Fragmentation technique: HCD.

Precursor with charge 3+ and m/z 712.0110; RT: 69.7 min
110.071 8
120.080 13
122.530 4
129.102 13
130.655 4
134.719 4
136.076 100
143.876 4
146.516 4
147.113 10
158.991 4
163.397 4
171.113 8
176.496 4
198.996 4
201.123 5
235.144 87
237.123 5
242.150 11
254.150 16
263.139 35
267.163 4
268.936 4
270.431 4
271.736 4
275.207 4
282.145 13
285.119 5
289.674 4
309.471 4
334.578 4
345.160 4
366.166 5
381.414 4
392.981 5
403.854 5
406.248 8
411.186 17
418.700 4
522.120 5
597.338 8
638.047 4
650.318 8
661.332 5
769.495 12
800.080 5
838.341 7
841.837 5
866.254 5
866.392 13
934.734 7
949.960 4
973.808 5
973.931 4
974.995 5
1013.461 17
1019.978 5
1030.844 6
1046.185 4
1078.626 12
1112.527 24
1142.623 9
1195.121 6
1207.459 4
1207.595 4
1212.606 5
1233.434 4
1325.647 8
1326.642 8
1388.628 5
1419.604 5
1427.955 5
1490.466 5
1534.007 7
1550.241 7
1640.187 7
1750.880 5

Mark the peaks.
y1 (147.113), y2 (275.207), y3 (406.248), y5 (650.318), y7 (866.392), y8 (1013.461), y9 (1112.527), y11 (1325.647), b2 (263.139), y1-H2O (129.102), a2 (235.144), internal LS (201.123), internal MNV (345.160), immonium F (120.080), immonium Y (136.076), y11 iso1 (1326.642)

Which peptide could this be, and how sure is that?
- YVLSGSAMNVVFSEDEMKK: very strong